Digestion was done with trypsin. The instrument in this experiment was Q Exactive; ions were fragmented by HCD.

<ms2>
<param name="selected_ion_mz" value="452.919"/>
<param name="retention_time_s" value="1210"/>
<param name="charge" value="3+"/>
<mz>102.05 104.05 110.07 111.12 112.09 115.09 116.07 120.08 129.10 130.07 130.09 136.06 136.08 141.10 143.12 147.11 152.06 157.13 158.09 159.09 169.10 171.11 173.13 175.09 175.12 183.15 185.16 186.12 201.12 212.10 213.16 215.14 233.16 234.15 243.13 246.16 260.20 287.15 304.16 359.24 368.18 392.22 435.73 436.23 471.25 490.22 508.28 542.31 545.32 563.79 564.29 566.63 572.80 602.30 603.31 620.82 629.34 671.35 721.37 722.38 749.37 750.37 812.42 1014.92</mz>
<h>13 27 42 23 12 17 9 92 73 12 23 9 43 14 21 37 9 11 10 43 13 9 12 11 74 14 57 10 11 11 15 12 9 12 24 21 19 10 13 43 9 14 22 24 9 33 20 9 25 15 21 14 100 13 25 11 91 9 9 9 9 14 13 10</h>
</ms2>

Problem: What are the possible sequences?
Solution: VLERENAWLAR
Estimated confidence: near certain
Next best: none close

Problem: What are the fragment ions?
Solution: 102.05 = E immonium, 112.09 = R-NH3 immonium, 158.09 = y1-NH3, 159.09 = W immonium, 175.12 = y1, 185.16 = a2, 213.16 = b2, 246.16 = y2, 359.24 = y3, 508.28 = y8++, 545.32 = y4, 563.79 = y9-H2O++, 564.29 = y9-NH3++, 572.80 = y9++, 620.82 = y10-NH3++, 629.34 = y10++, 812.42 = b7

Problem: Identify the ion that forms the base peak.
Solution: The signal at m/z 572.80 is annotated y9++: the last 9 residues (ERENAWLAR), charge 2+.